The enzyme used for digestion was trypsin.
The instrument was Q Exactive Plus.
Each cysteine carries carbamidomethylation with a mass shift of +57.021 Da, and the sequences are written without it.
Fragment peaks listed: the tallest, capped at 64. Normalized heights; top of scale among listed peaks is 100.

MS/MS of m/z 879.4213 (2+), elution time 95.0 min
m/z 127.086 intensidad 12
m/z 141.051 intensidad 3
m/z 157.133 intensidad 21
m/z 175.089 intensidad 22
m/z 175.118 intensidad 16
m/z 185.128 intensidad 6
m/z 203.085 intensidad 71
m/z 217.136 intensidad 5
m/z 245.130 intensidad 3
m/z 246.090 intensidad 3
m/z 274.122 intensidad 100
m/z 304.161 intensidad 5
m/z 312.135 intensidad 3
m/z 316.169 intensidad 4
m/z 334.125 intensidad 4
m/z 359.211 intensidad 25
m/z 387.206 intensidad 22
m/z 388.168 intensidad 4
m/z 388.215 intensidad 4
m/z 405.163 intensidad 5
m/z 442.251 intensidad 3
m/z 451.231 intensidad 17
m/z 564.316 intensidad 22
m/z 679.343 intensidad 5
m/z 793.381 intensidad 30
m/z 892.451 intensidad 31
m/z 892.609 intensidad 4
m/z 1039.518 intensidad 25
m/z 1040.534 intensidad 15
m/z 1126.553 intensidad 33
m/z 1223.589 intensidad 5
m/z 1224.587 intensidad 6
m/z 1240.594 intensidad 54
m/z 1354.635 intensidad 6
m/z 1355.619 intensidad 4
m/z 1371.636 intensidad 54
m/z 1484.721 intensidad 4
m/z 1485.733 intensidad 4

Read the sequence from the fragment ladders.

Precursor (2+) at m/z 879.4213: neutral mass 1756.828 Da.

Beginning at water plus a proton (19.018), read the y ions from the C-terminus:
y1 175.118: +156.100 = R
y2 304.161: +129.043 = E
y3 451.231: +147.070 = F
y4 564.316: +113.085 = L/I
y5 679.343: +115.027 = D
y6 793.381: +114.038 = N
y7 892.451: +99.070 = V
y8 1039.518: +147.067 = F
y9 1126.553: +87.035 = S
y10 1240.594: +114.041 = N
y11 1371.636: +131.042 = M
y12 1484.721: +113.085 = L/I
Remainder from the last y ion to MH+: 273.11 = a gap that could be C(+57.02) + L/I, or S + W

The b series is read from the N-terminus and starts from a proton (1.007):
b2 203.085: +202.078 = a gap that could be A + M, or D + S, or T + T
b3 274.122: +71.037 = A
b4 387.206: +113.084 = L/I

Putting the steps together: <gap 202.078>ALMNSFVNDLFER. This is not a full sequence. Any L could be I.

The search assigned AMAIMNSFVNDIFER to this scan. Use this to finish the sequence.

- AM: calculated 202.078, observed 202.078
Its calculated mass is 1756.828 Da, and the precursor gives 1756.828.

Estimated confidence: 0.99
Peak identities: 274.122 = b3 | 203.085 = b2 | 1240.594 = y10 | 1371.636 = y11 | 1126.553 = y9 | 892.451 = y7 | 793.381 = y6 | 359.211 = a4 | 1039.518 = y8 | 564.316 = y4 | 175.089 = a2 | 387.206 = b4 | 157.133 = internal-AI-CO | 451.231 = y3 | 175.118 = y1 | 185.128 = internal-AI | 304.161 = y2 | 217.136 = internal-IM-CO | 679.343 = y5 | 316.169 = internal-MAI | 1485.733 = y12 iso1 | 1484.721 = y12 | 246.090 = internal-MN | 245.130 = internal-IM